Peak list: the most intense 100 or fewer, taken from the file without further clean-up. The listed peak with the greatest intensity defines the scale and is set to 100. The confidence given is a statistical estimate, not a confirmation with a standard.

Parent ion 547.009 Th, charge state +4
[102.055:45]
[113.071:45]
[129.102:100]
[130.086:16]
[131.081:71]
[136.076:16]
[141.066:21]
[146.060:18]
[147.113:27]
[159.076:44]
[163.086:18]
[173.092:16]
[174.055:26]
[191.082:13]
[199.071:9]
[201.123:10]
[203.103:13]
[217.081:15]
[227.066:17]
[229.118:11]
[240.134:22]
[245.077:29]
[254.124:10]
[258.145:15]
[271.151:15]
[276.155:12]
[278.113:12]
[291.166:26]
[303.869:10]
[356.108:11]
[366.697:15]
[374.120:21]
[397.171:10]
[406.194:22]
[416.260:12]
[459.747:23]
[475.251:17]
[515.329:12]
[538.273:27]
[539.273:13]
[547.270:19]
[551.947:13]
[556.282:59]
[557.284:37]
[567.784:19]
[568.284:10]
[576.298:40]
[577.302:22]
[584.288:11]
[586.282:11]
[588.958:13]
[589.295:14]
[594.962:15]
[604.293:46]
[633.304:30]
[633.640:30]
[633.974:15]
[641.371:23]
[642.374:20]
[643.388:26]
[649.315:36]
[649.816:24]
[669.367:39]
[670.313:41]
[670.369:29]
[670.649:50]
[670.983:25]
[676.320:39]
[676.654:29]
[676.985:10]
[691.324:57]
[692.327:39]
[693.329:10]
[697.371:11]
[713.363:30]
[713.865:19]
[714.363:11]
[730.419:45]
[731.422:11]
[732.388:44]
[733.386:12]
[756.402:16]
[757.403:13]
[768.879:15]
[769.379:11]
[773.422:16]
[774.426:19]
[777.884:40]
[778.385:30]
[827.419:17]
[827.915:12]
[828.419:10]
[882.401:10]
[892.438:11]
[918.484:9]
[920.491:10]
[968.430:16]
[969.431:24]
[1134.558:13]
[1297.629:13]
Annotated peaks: y1 147.11, y2 276.16, y4 475.25, y5 604.29, y6 732.39, y6^2+ 366.70, y8 918.48, y8^2+ 459.75, y10 1134.56, y10^2+ 567.78, y11 1297.63, y11^2+ 649.32, y12^2+ 713.36, y13^2+ 777.88, y14^2+ 827.42, y14^3+ 551.95, y15^3+ 594.96, y16^3+ 633.30, y17^3+ 676.32, b2 159.08, y1-H2O 129.10, y1-NH3 130.09, y2-H2O 258.15, y5-H2O 586.28, y13-H2O^2+ 768.88, b2-H2O 141.07, b16-H2O^2+ 882.40, a2 131.08, int EDE-H2O 356.11, int EDE 374.12, immonium E 102.06, immonium Y 136.08, y10^2+ 13C 568.28, y16^3+ 13C 633.64, y16^3+ 13C2 633.97, y11^2+ 13C 649.82, y17^3+ 13C 676.65, y17^3+ 13C2 676.99, y12^2+ 13C 713.87, y12^2+ 13C2 714.36, y6 13C 733.39, y13-H2O^2+ 13C 769.38, y13^2+ 13C 778.39, y14^2+ 13C 827.92, y14^2+ 13C2 828.42
Peptide call: GTEDEVEKYSESVKEAQEK
Probability: 99%
Chemical formula: C91H145N23O39
Share of listed intensity explained: 47%
Bonds covered: 14 of 18
From protein: Tropomyosin beta chain (TPM2, P07951)
Residues: 52-70
Species: Homo sapiens

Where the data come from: The sample is from Homo sapiens. Tissue homogenized, TCA precipitated, reduced/alkylated, Lys-C/trypsin in-solution digest, C18 SepPak desalting, high-pH reversed-phase prefractionation into 12 fractions; nano-LC C18 1 h gradient, Q Exactive HF, positive ESI, data-dependent Top12 HCD. Proteins were proteolysed with trypsin. Fragmented by HCD.